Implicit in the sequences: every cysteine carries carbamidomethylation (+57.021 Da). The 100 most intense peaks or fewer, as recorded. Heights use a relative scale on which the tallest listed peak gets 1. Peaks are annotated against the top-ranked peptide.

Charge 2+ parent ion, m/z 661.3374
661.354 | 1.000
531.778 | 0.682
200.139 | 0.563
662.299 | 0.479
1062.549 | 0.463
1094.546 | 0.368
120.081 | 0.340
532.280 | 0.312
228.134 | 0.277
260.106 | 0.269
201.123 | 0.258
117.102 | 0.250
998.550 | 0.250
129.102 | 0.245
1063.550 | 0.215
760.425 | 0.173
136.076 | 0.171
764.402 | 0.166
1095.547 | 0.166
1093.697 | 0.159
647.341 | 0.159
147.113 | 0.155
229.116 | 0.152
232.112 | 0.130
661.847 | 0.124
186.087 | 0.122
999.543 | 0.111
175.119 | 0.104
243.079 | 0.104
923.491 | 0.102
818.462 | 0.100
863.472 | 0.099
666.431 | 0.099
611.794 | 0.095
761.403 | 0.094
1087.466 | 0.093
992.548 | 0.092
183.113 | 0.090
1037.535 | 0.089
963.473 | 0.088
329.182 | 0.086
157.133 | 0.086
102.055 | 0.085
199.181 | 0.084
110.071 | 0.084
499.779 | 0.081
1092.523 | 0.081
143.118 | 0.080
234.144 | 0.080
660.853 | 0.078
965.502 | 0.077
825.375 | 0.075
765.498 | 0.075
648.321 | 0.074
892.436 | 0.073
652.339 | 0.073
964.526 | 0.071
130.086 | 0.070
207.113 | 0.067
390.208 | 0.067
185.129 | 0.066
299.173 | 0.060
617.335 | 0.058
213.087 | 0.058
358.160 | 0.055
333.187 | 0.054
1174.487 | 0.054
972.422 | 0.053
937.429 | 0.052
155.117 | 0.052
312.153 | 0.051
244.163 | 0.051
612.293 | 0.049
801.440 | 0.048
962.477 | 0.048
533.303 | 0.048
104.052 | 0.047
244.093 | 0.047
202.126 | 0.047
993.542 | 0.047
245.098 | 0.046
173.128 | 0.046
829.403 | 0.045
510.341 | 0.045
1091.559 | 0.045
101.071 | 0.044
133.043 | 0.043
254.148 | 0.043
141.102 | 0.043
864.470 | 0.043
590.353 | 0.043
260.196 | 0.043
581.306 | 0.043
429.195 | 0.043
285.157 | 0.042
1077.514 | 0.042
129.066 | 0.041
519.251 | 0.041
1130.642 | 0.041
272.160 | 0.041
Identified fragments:
y(1) +R: 175.12
y(3) +TG: 333.19
y(4) +G: 390.21
y(6) +NI: 617.34
y(7) +F: 764.40
y(8) +V: 863.47
b(2)-H2O: 213.09
b(3)-H2O: 312.15
a(1): 102.06
precursor-H2O 2+: 652.34
F immonium: 120.08
y(8) isotope: 864.47
What it could be:
  ETVEVFNIGTGR (90%)
PTMs: none
Calculated mass: 1320.6674 Da
Share of listed intensity explained: 10%
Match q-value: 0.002
Neutral mass: 1320.660 Da
Likely co-fragmented peptide: NITNLVGVHLLK (2+, m/z 660.90): y(1) 147.11, b(2) 228.13, y(2) 260.20, b(3) 329.18, y(4) 510.34, y(6) 666.43, y(7) 765.50

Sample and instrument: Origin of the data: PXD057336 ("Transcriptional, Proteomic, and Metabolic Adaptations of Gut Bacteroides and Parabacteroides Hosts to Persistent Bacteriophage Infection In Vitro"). Proteolysis: trypsin. For these measurements the instrument was Orbitrap Exploris 480 and fragmentation was done by HCD.